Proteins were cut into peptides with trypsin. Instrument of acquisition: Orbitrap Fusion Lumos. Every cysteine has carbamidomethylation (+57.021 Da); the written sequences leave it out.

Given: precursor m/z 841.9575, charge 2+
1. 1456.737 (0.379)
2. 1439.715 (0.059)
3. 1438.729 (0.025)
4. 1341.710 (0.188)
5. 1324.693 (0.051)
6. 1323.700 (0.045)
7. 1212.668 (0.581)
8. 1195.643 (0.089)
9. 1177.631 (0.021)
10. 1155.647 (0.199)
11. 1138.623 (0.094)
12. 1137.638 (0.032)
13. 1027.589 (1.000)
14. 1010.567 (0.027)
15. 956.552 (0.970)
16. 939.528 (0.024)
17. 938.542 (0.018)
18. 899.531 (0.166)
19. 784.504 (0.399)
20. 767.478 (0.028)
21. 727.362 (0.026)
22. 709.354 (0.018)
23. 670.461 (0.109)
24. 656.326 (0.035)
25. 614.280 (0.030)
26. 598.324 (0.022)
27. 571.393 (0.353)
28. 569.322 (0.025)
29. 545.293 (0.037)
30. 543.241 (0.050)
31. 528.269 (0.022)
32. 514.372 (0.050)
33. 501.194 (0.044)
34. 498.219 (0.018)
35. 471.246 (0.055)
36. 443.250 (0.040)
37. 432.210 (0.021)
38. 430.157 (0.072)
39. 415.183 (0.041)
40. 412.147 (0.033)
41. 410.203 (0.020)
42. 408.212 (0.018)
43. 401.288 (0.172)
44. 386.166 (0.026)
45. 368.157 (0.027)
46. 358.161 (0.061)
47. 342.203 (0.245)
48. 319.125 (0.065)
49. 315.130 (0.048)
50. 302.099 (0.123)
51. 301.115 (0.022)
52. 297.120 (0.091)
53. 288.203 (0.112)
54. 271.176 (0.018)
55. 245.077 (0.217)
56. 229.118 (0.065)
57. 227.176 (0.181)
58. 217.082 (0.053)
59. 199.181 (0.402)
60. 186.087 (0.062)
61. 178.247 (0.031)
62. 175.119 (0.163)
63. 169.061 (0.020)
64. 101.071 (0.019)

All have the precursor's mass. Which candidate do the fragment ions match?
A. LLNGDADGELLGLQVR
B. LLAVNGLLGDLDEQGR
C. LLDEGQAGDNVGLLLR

Option C: LLDEGQAGDNVGLLLR.

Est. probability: 0.99
Peak assignments:
- 101.071: imm(Q)
- 175.119: y1
- 186.087: internal GQ
- 199.181: a2
- 217.082: internal DE-CO
- 227.176: b2
- 229.118: internal LD
- 245.077: internal DE
- 271.176: y2-NH3
- 288.203: y2
- 297.120: internal EGQ-H2O
- 302.099: internal DEG
- 315.130: internal EGQ
- 342.203: b3
- 358.161: internal LDE
- 386.166: internal EGQA
- 401.288: y3
- 415.183: internal LDEG
- 430.157: internal DEGQ
- 443.250: a4
- 471.246: b4
- 514.372: y4
- 528.269: b5
- 569.322: y11-H2O++
- 571.393: y5
- 598.324: y12-NH3++
- 656.326: b6
- 670.461: y6
- 709.354: b7-H2O
- 727.362: b7
- 767.478: y7-NH3
- 784.504: y7
- 899.531: y8
- 938.542: y9-H2O
- 939.528: y9-NH3
- 956.552: y9
- 1010.567: y10-NH3
- 1027.589: y10
- 1137.638: y11-H2O
- 1138.623: y11-NH3
- 1155.647: y11
- 1195.643: y12-NH3
- 1212.668: y12
- 1323.700: y13-H2O
- 1324.693: y13-NH3
- 1341.710: y13
- 1438.729: y14-H2O
- 1439.715: y14-NH3
- 1456.737: y14